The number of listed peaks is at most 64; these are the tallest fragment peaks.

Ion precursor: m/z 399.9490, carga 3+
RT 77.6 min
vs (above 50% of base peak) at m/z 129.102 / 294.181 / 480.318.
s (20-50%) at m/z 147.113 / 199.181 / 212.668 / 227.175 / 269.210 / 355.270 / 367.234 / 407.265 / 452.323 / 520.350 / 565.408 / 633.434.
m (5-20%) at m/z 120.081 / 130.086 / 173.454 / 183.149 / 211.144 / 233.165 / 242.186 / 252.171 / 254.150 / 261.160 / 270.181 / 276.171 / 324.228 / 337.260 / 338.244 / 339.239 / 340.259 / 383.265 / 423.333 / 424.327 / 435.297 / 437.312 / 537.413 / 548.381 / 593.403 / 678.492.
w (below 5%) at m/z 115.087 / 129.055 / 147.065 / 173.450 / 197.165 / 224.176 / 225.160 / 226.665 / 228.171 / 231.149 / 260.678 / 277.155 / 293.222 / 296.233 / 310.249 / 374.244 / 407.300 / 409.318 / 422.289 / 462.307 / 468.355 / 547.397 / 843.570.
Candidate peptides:
1. IKLPIILIFK (confidence 0.50)
2. IKLPILLIFK (confidence 0.50)
Observed mass: 1196.825 Da
Interpreted peaks (first sequence): 120.081 = imm(F); 129.102 = y1-H2O; 130.086 = y1-NH3; 147.113 = y1; 183.149 = int. LP-CO; 199.181 = int. II-CO; 211.144 = int. LP; 224.176 = b2-H2O; 225.160 = b2-NH3; 226.665 = b4++; 227.175 = int. II; 233.165 = int. IF-CO; 242.186 = b2; 260.678 = y4++; 261.160 = int. IF; 276.171 = y2-H2O; 277.155 = y2-NH3; 294.181 = y2; 324.228 = int. LPI; 337.260 = b3-H2O; 338.244 = b3-NH3; 339.239 = int. KLP; 340.259 = int. IIL; 355.270 = b3; 374.244 = int. LIF; 407.265 = y3; 422.289 = y7++; 424.327 = a4; 435.297 = b4-NH3; 437.312 = int. LPII; 452.323 = b4; 520.350 = y4; 537.413 = a5; 547.397 = b5-H2O; 548.381 = b5-NH3; 565.408 = b5; 633.434 = y5; 678.492 = b6; 843.570 = y7

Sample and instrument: Species in the dataset: Sulfurospirillum multivorans and Sulfurospirillum cavolei NBRC 109482. Peptides were produced with trypsin as the protease. Note that the data were acquired on Orbitrap Fusion with HCD fragmentation.